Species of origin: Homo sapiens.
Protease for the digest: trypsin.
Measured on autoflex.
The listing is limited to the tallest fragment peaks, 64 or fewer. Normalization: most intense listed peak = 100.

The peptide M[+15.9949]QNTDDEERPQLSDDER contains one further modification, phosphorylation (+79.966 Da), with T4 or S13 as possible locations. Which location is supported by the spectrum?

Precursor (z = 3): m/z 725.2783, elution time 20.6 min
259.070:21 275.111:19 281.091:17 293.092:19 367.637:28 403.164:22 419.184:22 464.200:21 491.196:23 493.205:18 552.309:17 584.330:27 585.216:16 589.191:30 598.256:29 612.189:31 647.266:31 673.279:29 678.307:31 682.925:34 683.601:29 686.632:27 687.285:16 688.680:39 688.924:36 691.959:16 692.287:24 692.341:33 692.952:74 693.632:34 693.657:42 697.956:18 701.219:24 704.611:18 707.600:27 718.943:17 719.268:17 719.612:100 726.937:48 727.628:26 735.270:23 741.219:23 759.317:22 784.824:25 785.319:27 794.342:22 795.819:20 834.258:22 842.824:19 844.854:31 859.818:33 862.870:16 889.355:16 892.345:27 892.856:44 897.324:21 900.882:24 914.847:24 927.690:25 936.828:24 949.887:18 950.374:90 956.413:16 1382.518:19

So it is S13: M[+15.9949]QNTDDEERPQLS[+79.9663]DDER. S13, not T4, is consistent with y9^2 at 598.256, y5 at 701.219 and y12^2 at 784.824.

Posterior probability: 0.99
Peak labels: b2-17 (259.070); y3 (419.184); b4 (491.196); b5-17 (589.191); y9^2 (598.256); y11-98^2 (678.307); y5 (701.219); precursor-18^3 (719.268); precursor-17^3 (719.612); y12^2 (784.824); y12^2 isotope (785.319); y14^2 (892.856); y15-98^2 (900.882); y15^2 (949.887)